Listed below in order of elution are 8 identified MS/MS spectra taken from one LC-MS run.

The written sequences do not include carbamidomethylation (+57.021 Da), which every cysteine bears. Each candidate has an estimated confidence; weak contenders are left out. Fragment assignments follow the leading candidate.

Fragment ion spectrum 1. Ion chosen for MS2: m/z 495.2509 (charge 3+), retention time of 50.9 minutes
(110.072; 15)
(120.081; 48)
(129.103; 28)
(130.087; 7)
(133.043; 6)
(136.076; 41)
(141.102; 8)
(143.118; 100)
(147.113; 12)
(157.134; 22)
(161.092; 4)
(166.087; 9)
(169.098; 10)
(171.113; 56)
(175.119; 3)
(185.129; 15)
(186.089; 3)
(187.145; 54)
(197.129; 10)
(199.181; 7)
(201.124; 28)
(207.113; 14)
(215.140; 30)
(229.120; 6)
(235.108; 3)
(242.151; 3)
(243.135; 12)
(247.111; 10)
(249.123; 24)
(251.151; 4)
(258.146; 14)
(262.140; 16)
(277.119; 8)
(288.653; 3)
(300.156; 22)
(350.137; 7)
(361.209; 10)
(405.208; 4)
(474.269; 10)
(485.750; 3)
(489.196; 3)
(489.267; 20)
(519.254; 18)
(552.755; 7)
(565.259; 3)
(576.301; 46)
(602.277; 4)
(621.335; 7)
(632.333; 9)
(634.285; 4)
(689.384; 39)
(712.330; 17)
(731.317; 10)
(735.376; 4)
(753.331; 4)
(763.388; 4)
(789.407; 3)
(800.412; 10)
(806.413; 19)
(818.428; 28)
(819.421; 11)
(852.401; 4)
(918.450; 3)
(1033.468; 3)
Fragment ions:
y1	147.113
y4	405.208
y5	519.254
y6	632.333
b2	229.120
b6	753.331
b7	852.401
y1-H2O	129.103
y1-NH3	130.087
a2	201.124
H immonium	110.072
C(cam) immonium	133.043
Peptide call: DLNHICVINNSGK (highly likely, 90%)
Mass error: +4.0 ppm | Bonds covered: 6 of 12 | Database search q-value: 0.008
Another precursor seems to contribute: GLELSGAVDK (2+), giving b2 171.113, y2 262.140, b3 300.156, y3 361.209, y5 489.267, y6 576.301, y7 689.384, y8 818.428

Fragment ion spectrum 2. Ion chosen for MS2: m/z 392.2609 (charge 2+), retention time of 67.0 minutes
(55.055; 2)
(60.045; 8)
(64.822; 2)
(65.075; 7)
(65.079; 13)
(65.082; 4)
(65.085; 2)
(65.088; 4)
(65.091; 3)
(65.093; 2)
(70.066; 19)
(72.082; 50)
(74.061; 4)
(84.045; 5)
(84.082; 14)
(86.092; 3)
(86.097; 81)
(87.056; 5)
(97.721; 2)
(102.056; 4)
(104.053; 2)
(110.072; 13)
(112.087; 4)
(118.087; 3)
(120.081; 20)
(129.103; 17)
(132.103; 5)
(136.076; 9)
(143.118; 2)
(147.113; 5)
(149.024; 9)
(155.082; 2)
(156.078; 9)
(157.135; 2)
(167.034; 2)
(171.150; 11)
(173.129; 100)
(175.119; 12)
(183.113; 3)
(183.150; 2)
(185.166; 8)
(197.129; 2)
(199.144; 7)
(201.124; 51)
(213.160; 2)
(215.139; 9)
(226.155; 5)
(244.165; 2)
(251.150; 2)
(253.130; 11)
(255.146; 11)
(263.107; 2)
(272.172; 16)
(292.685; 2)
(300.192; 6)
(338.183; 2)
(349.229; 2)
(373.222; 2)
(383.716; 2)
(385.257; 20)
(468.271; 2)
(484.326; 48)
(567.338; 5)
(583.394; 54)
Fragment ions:
y1	175.119
y2	272.172
y3	385.257
y4	484.326
y5	583.394
b2	201.124
b3	300.192
y2-NH3	255.146
b2-H2O	183.113
a1	60.045
a2	173.129
internal VV-CO	171.150
internal LV-CO	185.166
internal VV	199.144
internal LV	213.160
P immonium	70.066
V immonium	72.082
L/I immonium	86.097
R-NH3 immonium	112.087
Peptide call: SLVVIPR (highly likely, 90%)
Mass error: +7.4 ppm | Bonds covered: 5 of 6 | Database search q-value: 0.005

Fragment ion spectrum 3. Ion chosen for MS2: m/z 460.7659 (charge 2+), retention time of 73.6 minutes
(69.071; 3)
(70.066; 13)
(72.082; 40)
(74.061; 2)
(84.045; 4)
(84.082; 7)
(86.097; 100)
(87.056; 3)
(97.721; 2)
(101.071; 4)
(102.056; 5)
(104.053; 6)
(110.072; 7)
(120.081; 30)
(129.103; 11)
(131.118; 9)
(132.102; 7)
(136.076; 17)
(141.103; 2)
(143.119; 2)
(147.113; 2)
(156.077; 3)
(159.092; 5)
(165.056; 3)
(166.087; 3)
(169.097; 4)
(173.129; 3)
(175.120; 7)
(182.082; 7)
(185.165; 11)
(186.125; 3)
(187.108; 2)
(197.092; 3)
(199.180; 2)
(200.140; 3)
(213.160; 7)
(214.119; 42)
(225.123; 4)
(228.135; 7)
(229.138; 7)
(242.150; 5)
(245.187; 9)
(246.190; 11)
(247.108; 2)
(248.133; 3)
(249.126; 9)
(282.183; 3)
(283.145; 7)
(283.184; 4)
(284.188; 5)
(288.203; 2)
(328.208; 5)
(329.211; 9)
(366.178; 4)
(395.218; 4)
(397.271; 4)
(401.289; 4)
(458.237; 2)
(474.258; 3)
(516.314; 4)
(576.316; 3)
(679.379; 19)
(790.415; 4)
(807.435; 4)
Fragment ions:
y1	175.120
y2	288.203
y3	401.289
y4	516.314
y5	679.379
y6	807.435
b2	242.150
y6-NH3	790.415
y6-H2O++	395.218
b2-NH3	225.123
Q-NH3 immonium	84.045
L/I immonium	86.097
Q immonium	101.071
Y immonium	136.076
Peptide call: IQYDLIR (almost certain, 99%)
Mass error: +4.9 ppm | Bonds covered: 6 of 6 | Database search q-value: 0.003

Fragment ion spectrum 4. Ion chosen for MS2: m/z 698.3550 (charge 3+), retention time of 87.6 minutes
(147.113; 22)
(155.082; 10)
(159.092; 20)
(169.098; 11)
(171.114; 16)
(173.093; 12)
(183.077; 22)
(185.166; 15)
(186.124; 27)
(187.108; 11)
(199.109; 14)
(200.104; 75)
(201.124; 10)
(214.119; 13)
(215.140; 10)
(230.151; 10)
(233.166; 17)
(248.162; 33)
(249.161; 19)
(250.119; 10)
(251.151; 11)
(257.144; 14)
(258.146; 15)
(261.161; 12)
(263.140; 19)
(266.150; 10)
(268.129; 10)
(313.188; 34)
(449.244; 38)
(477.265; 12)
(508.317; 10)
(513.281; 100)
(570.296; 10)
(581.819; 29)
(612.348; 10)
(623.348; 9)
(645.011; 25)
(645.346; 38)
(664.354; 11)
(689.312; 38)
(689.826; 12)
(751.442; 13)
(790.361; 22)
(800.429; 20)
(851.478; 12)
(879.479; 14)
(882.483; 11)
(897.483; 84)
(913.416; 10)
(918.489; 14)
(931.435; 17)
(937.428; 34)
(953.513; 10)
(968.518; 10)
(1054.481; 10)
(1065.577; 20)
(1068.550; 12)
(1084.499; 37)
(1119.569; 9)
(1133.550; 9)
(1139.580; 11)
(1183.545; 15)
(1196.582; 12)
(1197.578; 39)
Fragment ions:
y5	513.281
y5++	257.144
y6	612.348
y8	800.429
y9	897.483
y9++	449.244
y10	968.518
y11	1065.577
y12++	581.819
b3	258.146
b9	931.435
b12	1196.582
y4-NH3++	200.104
y9-H2O	879.479
b9-H2O	913.416
a3	230.151
internal PPA	266.150
W immonium	159.092
Peptide call: SGLTWNQSGPPAPTSVPSGPR (highly likely, 90%)
Mass error: +4.5 ppm | Bonds covered: 8 of 20 | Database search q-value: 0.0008

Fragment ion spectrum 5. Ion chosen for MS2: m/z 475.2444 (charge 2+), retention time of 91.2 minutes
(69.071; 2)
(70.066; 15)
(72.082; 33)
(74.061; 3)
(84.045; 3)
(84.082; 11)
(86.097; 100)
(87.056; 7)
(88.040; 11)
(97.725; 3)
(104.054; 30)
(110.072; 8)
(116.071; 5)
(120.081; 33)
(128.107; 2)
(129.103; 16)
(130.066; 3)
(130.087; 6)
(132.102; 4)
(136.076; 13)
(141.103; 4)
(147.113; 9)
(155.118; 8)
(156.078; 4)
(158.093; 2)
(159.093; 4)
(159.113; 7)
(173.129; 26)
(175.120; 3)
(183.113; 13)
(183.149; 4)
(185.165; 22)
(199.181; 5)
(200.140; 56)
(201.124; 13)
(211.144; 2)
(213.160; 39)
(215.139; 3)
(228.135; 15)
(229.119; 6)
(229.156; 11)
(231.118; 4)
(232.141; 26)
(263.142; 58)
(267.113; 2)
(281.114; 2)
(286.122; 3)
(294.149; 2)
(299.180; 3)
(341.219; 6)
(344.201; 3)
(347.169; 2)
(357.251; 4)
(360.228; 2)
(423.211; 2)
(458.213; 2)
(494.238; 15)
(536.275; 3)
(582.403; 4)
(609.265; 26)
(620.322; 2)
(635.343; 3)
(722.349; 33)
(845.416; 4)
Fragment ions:
y1	175.120
y2	232.141
y3	347.169
y4	494.238
y5	609.265
y6	722.349
b2	228.135
b3	341.219
y1-NH3	158.093
a1	87.056
a2	200.140
internal LD-CO	201.124
internal LD	229.119
L/I immonium	86.097
D immonium	88.040
F immonium	120.081
Peptide call: NLLDFDGR (almost certain, 99%)
Mass error: +8.2 ppm | Bonds covered: 6 of 7 | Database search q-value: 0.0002

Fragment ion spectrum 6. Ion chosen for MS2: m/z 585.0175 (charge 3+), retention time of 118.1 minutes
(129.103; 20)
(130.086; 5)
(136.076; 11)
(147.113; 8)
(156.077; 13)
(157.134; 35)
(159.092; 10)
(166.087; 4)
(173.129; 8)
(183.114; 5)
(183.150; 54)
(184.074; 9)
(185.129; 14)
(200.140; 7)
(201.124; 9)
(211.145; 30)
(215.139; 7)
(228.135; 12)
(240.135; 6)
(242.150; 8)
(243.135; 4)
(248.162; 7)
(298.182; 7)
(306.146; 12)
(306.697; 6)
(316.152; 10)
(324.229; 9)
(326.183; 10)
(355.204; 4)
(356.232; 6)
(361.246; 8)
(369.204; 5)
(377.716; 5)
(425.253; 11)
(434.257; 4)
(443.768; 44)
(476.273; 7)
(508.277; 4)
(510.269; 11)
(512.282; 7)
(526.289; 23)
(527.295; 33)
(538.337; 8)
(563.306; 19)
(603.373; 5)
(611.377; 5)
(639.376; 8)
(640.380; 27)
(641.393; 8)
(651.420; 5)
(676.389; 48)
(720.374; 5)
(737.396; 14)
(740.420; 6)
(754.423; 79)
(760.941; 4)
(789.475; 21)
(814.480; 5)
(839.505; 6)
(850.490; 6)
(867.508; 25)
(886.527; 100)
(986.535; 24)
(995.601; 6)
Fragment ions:
y1	147.113
y2	248.162
y3	361.246
y4	476.273
y5	563.306
y6	676.389
y7	789.475
y8	886.527
y8++	443.768
b4	356.232
b6	527.295
b7	640.380
b8	754.423
b8++	377.716
b9	867.508
b9++	434.257
y1-H2O	129.103
y1-NH3	130.086
b6-NH3	510.269
b8-NH3	737.396
b8-NH3++	369.204
b9-H2O++	425.253
internal LS-CO	173.129
internal LS-H2O	183.114
internal IP-CO	183.150
internal NI-CO	200.140
internal LS	201.124
internal IP	211.145
internal LT	215.139
internal NI	228.135
internal LSD	316.152
internal IPI	324.229
internal PILSD	526.289
internal PILSDL	639.376
Peptide call: KGGIGNINIPILSDLTK (almost certain, 99%)
Mass error: +9.2 ppm | Bonds covered: 12 of 16 | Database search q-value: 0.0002

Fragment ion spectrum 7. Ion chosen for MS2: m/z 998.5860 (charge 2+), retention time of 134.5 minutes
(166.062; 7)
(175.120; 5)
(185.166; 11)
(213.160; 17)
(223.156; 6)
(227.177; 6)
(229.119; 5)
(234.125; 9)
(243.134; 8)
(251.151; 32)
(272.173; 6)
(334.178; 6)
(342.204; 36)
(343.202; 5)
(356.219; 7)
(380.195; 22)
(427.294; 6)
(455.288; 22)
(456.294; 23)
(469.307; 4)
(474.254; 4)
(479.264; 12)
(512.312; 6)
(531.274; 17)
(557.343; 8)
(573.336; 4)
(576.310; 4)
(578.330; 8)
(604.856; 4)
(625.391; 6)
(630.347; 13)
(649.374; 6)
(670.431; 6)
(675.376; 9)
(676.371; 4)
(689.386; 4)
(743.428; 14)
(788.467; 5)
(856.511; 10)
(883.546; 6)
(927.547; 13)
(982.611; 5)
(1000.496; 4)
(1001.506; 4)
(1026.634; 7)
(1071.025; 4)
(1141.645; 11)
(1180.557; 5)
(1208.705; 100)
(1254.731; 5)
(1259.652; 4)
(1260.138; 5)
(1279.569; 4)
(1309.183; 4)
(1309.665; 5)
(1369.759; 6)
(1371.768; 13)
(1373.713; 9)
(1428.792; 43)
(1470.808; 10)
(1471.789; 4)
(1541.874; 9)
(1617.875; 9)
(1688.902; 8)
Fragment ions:
y1	175.120
y4	456.294
y5	557.343
y6	670.431
y8	883.546
y9	982.611
y11	1208.705
y11++	604.856
y12	1371.768
y13	1428.792
y14	1541.874
b2	213.160
b3	342.204
b4	455.288
b6	625.391
a2	185.166
a4	427.294
internal LL	227.177
internal VE	229.119
internal EL	243.134
internal LGY	334.178
internal ELL	356.219
Peptide call: LVELLGYPEVNVLTPALR (almost certain, 99%)
Mass error: +8.5 ppm | Bonds covered: 12 of 17 | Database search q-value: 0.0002

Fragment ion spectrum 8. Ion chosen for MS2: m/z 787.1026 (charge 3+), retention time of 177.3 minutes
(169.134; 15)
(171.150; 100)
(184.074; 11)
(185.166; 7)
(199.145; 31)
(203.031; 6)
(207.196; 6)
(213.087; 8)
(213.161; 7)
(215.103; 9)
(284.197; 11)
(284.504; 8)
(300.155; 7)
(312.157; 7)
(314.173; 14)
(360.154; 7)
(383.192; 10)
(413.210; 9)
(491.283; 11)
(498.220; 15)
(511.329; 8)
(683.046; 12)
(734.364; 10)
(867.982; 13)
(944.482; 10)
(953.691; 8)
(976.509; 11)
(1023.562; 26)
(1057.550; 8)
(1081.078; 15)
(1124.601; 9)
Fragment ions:
y5	491.283
y8	734.364
y10	976.509
y17++	867.982
y20++	1023.562
y21++	1081.078
b2	199.145
b3	314.173
b21++	1057.550
b11-H2O	1124.601
a2	171.150
internal DP	213.087
internal VD	215.103
internal GII	284.197
internal DAI	300.155
internal VDP	312.157
internal PVDA	383.192
Peptide call: VVDPVDAIYGIIKEIAGDASSVK (highly likely, 90%)
Mass error: +7.5 ppm | Bonds covered: 7 of 22 | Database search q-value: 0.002

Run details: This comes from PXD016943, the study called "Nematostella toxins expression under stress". The biological material was derived from Nematostella vectensis. The study asks how abiotic stress affects venom (toxin) production in the sea anemone Nematostella vectensis from populations along a latitudinal cline. For proteomics, female polyps from a Massachusetts and a North Carolina population were exposed to a combined stress (heat, salinity, UV) or kept at control conditions, and their proteomes were compared by label-free quantification, with control and stress samples run in pairs and technical triplicates. Recorded for this sample: material: whole polyps (3 females pooled); strain: North Carolina population; treatment: control (20 °C, normal conditions). Protease for the digest: trypsin. Acquisition details: instrument Q Exactive, fragmentation HCD.